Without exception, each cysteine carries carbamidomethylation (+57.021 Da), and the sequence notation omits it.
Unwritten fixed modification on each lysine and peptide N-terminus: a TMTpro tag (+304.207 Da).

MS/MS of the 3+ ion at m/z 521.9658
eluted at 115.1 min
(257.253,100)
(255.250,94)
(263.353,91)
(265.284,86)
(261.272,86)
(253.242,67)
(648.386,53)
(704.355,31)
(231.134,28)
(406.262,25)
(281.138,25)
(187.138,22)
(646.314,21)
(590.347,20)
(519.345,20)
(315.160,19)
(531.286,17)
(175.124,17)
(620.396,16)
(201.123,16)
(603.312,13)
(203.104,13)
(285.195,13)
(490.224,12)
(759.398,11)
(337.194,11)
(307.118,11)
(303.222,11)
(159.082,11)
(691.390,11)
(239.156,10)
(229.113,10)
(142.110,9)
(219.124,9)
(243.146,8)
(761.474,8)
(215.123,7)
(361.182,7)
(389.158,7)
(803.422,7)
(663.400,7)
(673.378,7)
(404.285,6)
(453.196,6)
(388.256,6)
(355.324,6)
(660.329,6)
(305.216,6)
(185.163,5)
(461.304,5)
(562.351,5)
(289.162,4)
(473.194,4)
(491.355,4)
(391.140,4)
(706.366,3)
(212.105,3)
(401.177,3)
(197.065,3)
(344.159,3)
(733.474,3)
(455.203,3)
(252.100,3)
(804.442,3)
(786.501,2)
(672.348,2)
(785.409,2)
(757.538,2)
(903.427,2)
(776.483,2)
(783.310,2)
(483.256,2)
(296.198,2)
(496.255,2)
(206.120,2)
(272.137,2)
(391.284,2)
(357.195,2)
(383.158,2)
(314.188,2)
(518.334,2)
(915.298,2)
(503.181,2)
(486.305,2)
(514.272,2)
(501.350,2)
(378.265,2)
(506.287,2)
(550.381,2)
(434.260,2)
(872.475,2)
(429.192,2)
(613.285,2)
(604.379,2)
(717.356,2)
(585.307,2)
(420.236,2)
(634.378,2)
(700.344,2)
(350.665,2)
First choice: TLELVTIEGER (prob. 0.99)
Modifications: only the fixed ones
Elemental formula: C62[13C]7H119N15[15N]2O23
Precursor mass error: -5.4 ppm
Explained intensity: 18%
Backbone bonds with an ion: 8 of 10
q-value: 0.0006
Order not shown by the fragments: G9-R11
Peaks accounted for:
whole tag: 305.216
y3-NH3+: 344.159
y3+: 361.182
a1+: 378.265
b1+: 406.262
y4-NH3+: 473.194
y4+: 490.224
a2+: 491.355
y9-H2O++: 514.272
b2+: 519.345
y5+: 603.312
a3+: 620.396
b3+: 648.386
y6+: 704.355
a4+: 733.474
b4+: 761.474
y7-H2O+: 785.409
y7+: 803.422

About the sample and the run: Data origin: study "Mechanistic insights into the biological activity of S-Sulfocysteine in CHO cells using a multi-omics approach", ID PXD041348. Sample origin: Cricetulus griseus. Recorded for this sample: run type: fraction series; strain: CHO-K1 GS; material: cells; extract: tryptic peptides, high pH reversed-phase fraction; fraction: fraction 2. The proteins had been digested by trypsin. The measurements were made on timsTOF Pro.